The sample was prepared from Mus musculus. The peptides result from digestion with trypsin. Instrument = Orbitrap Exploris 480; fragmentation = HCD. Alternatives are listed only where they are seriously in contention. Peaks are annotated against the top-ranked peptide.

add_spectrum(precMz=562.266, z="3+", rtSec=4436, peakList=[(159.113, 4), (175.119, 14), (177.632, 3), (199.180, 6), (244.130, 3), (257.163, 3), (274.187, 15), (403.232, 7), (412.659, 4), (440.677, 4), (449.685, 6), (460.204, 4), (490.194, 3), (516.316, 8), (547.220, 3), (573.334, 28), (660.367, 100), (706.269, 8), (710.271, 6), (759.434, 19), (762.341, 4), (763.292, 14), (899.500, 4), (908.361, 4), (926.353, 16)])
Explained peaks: 175.119 -> y1, 274.187 -> y2, 403.232 -> y3, 516.316 -> y4, 573.334 -> y5, 660.367 -> y6, 759.434 -> y7, 460.204 -> b4, 706.269 -> b6, 763.292 -> b7, 926.353 -> b8, 257.163 -> y2-NH3, 244.130 -> int. DK, 490.194 -> int. DKDM
Proposed peptide: TDKDMDGYVSGLEVR
Confidence: firm, 99%
Chemical formula: C70H113N19O27S; Theoretical neutral mass: 1683.7774 Da; Bonds covered: 10 of 14; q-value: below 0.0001; Organism: Mus musculus; Measured neutral mass: 1683.776 Da; Residues whose order the peaks leave open: T1-D4, M5-D6